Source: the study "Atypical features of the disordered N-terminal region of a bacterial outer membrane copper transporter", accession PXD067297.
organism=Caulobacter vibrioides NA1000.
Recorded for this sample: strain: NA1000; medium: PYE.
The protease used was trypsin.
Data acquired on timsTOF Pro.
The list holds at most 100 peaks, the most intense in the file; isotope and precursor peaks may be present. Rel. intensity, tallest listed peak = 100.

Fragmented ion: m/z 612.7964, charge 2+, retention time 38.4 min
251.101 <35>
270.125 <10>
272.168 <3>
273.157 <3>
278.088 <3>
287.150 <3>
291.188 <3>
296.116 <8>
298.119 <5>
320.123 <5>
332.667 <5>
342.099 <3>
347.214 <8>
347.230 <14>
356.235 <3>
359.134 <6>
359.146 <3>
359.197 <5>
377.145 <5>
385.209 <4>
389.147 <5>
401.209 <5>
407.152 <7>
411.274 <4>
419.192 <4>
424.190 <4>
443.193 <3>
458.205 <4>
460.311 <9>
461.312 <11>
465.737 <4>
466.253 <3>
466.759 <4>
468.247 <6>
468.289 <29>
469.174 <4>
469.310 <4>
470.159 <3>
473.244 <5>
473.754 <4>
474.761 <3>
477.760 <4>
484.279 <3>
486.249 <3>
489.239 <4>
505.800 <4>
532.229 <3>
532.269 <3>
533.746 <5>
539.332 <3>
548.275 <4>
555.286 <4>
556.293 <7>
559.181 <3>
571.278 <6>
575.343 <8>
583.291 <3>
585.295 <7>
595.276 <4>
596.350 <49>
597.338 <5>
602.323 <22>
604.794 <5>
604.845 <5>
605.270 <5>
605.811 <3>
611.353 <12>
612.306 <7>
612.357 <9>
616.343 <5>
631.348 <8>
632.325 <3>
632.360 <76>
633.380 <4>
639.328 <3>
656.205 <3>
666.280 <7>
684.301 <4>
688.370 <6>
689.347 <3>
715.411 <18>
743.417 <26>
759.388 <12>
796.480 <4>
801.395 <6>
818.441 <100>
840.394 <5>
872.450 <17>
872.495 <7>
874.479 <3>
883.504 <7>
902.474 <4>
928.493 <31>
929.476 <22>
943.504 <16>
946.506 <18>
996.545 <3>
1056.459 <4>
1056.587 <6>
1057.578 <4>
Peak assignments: 347.230 = y3 +TVK; 460.311 = y4 +L; 575.343 = y5 +D; 632.360 = y6 +G; 818.441 = y7 +W; 946.506 = y8 +Q; 473.754 = y8^2; 555.286 = y9^2 +Y; 407.152 = b3 +DYQ; 401.209 = y7-NH3^2; 928.493 = y8-H2O; 929.476 = y8-NH3; 389.147 = b3-H2O; 251.101 = a2; 359.134 = WGD internal
Candidates, best first: {"DYQWGDLTVK": "99%"}
Monoisotopic mass: 1223.5823 Da; Cleavages seen: 7 of 9; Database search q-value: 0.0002; Protein's organism: Caulobacter vibrioides; Measured neutral mass: 1223.578 Da